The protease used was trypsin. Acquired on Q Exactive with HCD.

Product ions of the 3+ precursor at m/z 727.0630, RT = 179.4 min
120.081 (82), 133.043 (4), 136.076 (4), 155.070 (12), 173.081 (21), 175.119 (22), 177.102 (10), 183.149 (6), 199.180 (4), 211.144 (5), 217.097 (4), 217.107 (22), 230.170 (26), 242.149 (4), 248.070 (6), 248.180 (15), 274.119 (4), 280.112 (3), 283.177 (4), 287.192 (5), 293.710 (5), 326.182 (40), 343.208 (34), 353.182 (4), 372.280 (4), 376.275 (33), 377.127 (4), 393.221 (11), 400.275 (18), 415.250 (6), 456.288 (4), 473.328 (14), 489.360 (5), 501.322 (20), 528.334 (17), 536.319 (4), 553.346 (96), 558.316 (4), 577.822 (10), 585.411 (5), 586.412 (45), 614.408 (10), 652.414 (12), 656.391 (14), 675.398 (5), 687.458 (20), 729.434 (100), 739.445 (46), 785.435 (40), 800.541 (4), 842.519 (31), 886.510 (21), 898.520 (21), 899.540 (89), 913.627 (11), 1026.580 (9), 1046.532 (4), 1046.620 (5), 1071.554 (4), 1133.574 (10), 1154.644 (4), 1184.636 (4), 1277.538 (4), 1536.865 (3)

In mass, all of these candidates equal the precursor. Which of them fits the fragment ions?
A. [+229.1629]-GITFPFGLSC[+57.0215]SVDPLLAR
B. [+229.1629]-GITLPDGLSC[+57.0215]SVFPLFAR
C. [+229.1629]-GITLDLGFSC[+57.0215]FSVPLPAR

Which one? C, [+229.1629]-GITLDLGFSC[+57.0215]FSVPLPAR. b and y ions with a match: 4 for A, 6 for B and 15 for C.

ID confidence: confident, 99%
Fragment ions:
b5	729.434
y5	553.346
b7	899.540
imm F	120.081
y7	739.445
a4	586.412
y3-17	326.182
y3	343.208
b6	842.519
tag ion	230.170
y1	175.119
y8	886.510
b3	501.322
b2	400.275
a3	473.328
y6	652.414
b4	614.408
y10	1133.574
int(SC[+57.0215])	248.070
int(PL-28)	183.149
int(PL)	211.144
b1	287.192
y5-17	536.319
imm C(cam)	133.043
a2	372.280
y4	456.288